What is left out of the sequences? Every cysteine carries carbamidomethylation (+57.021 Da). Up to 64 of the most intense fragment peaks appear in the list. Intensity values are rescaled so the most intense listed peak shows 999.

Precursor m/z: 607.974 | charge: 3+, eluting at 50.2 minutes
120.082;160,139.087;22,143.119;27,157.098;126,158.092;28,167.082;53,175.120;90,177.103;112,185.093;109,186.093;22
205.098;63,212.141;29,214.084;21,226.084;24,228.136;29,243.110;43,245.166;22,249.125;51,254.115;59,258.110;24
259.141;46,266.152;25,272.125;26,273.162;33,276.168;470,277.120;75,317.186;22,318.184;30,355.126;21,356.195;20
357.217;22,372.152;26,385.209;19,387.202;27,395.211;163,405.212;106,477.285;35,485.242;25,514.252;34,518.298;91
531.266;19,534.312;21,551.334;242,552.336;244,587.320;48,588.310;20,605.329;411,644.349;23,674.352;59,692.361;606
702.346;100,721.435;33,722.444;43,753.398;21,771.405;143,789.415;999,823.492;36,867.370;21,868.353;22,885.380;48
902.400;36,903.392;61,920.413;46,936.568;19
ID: GFLNQESSGIPSSLETR
Assignment confidence: very strong, 99%
Backbone bonds with an ion: 10 of 16; Protein's organism: Homo sapiens; Order taken from the database: G1-F2, N4-G9
Marked peaks: y1 at 175.12; y2 at 276.17; y3 at 405.21; y4 at 518.30; y5 at 605.33; y6 at 692.36; y7 at 789.42; y7(2+) at 395.21; b2 at 205.10; b3 at 318.18; b9 at 920.41; y1-NH3 at 158.09; y2-NH3 at 259.14; y3-H2O at 387.20; y5-H2O at 587.32; y6-H2O at 674.35; y7-H2O at 771.41; b9-H2O at 902.40; b9-NH3 at 903.39; a2 at 177.10; internal PS-CO at 157.10; internal PS-H2O at 167.08; internal PS at 185.09; internal LN at 228.14; internal NQ at 243.11; internal PSS-H2O at 254.12; internal QE at 258.11; internal PSS at 272.13; internal LNQ at 356.20; internal NQE at 372.15; internal IPSS at 385.21; internal LNQE at 485.24; internal PSSLE at 514.25; imm F at 120.08

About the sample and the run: The sample was obtained from Homo sapiens. The protease here was trypsin. The method of fragmentation was HCD.